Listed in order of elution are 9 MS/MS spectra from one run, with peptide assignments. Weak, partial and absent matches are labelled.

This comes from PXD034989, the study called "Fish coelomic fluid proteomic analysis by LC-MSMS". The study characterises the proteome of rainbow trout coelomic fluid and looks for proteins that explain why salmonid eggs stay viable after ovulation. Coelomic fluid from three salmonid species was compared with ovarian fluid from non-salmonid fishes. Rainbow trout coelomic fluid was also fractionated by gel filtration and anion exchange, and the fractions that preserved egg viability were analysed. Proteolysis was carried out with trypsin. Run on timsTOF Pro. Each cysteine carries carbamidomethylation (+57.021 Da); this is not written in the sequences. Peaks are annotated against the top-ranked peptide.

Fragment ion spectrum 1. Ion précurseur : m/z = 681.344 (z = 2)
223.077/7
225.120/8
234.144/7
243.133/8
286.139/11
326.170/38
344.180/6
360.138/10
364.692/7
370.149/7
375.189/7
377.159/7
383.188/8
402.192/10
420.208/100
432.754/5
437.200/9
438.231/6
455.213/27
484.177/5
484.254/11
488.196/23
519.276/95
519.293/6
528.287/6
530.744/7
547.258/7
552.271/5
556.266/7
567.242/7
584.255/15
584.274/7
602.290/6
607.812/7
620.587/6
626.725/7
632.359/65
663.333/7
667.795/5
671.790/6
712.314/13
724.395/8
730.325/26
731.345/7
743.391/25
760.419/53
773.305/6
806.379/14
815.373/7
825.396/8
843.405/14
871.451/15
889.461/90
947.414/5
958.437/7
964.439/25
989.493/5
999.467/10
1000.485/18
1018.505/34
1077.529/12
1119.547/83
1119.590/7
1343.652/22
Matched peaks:
mz,ion
225.120,b2-H2O+
243.133,b2+
326.170,b3-H2O+
344.180,b3+
360.138,internal-TEE
455.213,b4-H2O+
488.196,internal-TEEQ
584.255,b5-H2O+
607.812,y10-H2O++
632.359,y5+
712.314,b6-H2O+
730.325,b6+
743.391,y6-NH3+
760.419,y6+
871.451,y7-H2O+
889.461,y7+
1000.485,y8-H2O+
1018.505,y8+
1119.547,y9+
Best match: ELTEEQKDEIK
ID confidence: secure
Formula: C57H96N14O24
Theoretical neutral mass: 1360.6722 Da

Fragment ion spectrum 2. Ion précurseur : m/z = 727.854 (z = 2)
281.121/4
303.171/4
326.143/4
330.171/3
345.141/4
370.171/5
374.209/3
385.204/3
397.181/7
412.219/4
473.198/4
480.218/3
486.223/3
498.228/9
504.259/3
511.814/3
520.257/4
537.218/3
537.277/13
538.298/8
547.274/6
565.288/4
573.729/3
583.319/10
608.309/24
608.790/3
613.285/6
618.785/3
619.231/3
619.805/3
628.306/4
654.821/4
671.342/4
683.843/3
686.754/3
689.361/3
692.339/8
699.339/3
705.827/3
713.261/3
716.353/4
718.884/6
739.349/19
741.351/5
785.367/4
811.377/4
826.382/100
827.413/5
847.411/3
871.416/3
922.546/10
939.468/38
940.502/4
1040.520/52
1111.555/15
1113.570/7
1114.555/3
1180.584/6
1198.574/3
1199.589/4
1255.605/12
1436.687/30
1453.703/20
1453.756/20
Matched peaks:
mz,ion
326.143,b5-H2O+
374.209,y4+
397.181,b6-H2O+
498.228,b7-H2O+
520.257,y5-NH3+
537.277,y5+
547.274,y11-H2O++
608.309,y6+
619.805,y13-NH3++
628.306,y13++
654.821,y14-H2O++
692.339,y15++
716.353,b9+
739.349,y7+
826.382,y8+
847.411,b10+
939.468,y9+
1040.520,y10+
1111.555,y11+
1180.584,y12-H2O+
1198.574,y12+
1255.605,y13+
Best match: AGAGSATLSMAYAGAR
ID confidence: secure
Formula: C60H99N19O21S
Theoretical neutral mass: 1453.6984 Da

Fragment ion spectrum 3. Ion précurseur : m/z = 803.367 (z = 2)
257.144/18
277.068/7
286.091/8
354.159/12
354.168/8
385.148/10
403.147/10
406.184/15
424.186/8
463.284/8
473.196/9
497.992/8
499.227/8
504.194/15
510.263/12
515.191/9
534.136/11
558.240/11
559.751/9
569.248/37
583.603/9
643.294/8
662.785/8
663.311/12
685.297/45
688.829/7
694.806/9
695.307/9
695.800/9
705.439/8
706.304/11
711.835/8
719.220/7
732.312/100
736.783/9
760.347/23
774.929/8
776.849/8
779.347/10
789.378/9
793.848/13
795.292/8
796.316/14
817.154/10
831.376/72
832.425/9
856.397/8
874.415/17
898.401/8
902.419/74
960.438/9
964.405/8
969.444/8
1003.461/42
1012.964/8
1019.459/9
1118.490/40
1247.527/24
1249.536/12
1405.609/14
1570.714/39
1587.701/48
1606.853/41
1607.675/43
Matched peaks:
mz,ion
403.147,internal-GTED
406.184,y3+
559.751,y9++
569.248,y4+
732.312,y5+
831.376,y6+
856.397,b9-H2O+
874.415,b9+
902.419,y7+
1003.461,y8+
1019.459,b10-H2O+
1118.490,y9+
1247.527,y10+
1405.609,y12+
Best match: SLGTEDTAVYYCAR
ID confidence: secure
Formula: C68H104N18O25S
Theoretical neutral mass: 1604.7141 Da

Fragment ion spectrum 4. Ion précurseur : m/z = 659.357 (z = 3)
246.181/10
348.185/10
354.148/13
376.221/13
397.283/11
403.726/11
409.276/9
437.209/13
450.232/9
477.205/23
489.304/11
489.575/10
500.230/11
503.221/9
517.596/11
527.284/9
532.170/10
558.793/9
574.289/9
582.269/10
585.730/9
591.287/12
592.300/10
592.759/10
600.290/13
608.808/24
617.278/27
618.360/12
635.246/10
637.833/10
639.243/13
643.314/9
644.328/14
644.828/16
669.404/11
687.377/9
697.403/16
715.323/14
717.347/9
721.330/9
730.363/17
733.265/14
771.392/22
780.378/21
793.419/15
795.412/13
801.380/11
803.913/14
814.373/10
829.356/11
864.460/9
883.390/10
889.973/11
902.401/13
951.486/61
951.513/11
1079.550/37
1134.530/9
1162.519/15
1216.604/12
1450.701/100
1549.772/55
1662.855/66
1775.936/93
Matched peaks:
mz,ion
246.181,y2+
376.221,internal-IVY
409.276,b4-H2O+
489.304,internal-LIVY
600.290,y12-NH3++
608.808,y12++
644.328,y13++
644.828,y13++ isotope
717.347,y14-NH3++
793.419,y8+
864.460,y9+
951.486,y10+
1079.550,y11+
1216.604,y12+
1450.701,y14+
1549.772,y15+
1662.855,y16+
1775.936,y17+
Best match: TVLIVYAHQSAGSFNAAVK
ID confidence: secure
Formula: C90H142N24O26
Theoretical neutral mass: 1975.0527 Da

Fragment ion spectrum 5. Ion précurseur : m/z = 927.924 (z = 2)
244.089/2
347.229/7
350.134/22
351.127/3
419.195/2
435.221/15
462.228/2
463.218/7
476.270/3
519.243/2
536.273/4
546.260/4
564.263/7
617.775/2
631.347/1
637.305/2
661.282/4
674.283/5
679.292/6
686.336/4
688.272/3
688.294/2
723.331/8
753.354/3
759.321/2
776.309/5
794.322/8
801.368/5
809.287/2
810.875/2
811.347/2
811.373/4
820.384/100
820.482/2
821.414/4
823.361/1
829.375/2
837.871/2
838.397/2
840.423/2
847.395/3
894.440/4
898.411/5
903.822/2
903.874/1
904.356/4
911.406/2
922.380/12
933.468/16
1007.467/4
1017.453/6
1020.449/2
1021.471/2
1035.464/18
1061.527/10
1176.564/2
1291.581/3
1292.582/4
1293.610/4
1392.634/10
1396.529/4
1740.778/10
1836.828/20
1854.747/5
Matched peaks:
mz,ion
347.229,y3+
350.134,b3+
435.221,a4+
463.218,b4+
476.270,y4+
536.273,a5+
546.260,b5-H2O+
564.263,b5+
661.282,b6-H2O+
674.283,internal-PSCESL
679.292,b6+
688.294,y12-NH3++
723.331,y6+
753.354,y13++
776.309,b7-H2O+
794.322,b7+
810.875,y14++
820.384,y7+
837.871,y15-NH3++
904.356,b8-H2O+
922.380,b8+
933.468,y8+
1007.467,a9+
1017.453,b9-H2O+
1035.464,b9+
1061.527,y9+
1176.564,y10+
1291.581,y11+
1292.582,y11+ isotope
1392.634,y12+
Best match: YADLTDDQLPSCESLK
ID confidence: secure
Formula: C78H123N19O31S
Theoretical neutral mass: 1853.8353 Da

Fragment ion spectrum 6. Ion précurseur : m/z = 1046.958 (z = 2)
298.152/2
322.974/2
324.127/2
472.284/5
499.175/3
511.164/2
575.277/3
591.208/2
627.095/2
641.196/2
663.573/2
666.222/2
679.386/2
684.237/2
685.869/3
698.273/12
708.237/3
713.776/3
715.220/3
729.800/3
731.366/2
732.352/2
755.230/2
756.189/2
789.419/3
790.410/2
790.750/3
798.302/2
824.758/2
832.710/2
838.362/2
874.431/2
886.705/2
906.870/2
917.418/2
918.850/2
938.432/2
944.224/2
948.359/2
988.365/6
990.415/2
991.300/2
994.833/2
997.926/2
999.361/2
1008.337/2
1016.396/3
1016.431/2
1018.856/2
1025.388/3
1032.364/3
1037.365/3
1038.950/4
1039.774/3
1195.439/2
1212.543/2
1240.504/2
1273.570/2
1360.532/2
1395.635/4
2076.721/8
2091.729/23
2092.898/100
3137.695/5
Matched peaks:
mz,ion
472.284,y4+
499.175,b5+
698.273,b7+
789.419,y7+
1395.635,y11+
2092.898,parent+
Best match: NPDGDQAPWCYTTDPTVR
ID confidence: uncertain

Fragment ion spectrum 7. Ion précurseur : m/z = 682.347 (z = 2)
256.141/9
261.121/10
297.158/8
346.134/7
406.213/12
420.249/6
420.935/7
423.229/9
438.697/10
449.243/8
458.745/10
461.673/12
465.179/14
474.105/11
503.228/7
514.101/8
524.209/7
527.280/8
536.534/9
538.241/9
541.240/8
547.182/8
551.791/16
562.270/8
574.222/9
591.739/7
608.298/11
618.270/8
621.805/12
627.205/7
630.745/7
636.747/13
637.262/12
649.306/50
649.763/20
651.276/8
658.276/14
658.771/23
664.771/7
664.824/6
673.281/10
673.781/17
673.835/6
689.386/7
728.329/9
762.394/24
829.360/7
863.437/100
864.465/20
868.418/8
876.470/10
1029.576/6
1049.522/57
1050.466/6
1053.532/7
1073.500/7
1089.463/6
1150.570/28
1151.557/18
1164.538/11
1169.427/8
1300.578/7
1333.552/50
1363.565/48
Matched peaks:
mz,ion
297.158,b3-H2O+
562.270,y4+
649.306,y5+
673.835,parent-NH3++
762.394,y6+
863.437,y7+
1049.522,y8+
1150.570,y9+
Best match: NVTWTLSNLCR
ID confidence: probable
Formula: C58H94N18O18S
Theoretical neutral mass: 1362.6714 Da

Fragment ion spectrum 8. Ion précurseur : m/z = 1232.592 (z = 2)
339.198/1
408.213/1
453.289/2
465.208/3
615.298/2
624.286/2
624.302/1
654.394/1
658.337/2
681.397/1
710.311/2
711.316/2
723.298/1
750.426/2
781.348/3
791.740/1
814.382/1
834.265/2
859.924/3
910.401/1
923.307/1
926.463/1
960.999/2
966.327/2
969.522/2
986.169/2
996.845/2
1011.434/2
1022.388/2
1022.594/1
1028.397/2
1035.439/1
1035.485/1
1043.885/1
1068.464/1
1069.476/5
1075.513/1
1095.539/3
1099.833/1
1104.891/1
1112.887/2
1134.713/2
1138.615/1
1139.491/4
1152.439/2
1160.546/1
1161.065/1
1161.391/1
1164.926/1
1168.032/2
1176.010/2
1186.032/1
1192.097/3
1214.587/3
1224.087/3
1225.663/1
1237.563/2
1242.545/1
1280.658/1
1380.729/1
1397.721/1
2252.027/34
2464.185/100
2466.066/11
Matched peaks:
mz,ion
465.208,y4+
710.311,y7+
781.348,y8+
910.401,y9+
1011.434,y10+
1068.464,y11+
1069.476,y22-NH3++
1139.491,y12+
1224.087,parent-NH3++
2252.027,y23+
2464.185,parent+
Best match: VIPAADLSEQISTAGTEASGTGNM[Oxidation]K
ID confidence: probable
Formula: C101H170N28O41S
Theoretical neutral mass: 2463.1799 Da

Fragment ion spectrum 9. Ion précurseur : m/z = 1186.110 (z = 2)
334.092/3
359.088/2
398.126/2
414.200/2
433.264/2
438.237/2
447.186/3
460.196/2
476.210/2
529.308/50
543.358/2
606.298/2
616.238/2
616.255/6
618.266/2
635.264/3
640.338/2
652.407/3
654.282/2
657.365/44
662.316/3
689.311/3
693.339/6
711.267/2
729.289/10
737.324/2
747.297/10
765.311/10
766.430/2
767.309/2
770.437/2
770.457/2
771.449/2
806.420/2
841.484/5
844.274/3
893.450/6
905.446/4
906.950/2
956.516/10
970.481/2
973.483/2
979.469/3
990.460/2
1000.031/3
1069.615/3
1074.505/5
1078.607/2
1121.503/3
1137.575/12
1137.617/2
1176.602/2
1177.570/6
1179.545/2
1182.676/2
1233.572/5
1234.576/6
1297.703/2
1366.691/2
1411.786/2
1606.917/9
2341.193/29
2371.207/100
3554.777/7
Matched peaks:
mz,ion
460.196,b5+
529.308,y5+
616.255,b7-H2O+
640.338,y6-NH3+
657.365,y6+
747.297,b8-H2O+
765.311,b8+
770.457,y7+
841.484,y8+
956.516,y9+
1000.031,y19++
1069.615,y10+
1074.505,b11+
1182.676,y11+
1297.703,y12+
1606.917,y15+
2371.207,parent+
Best match: DGSISSSMPVLDLIDAIQPGSIR
ID confidence: secure
Formula: C101H171N27O36S
Theoretical neutral mass: 2370.2101 Da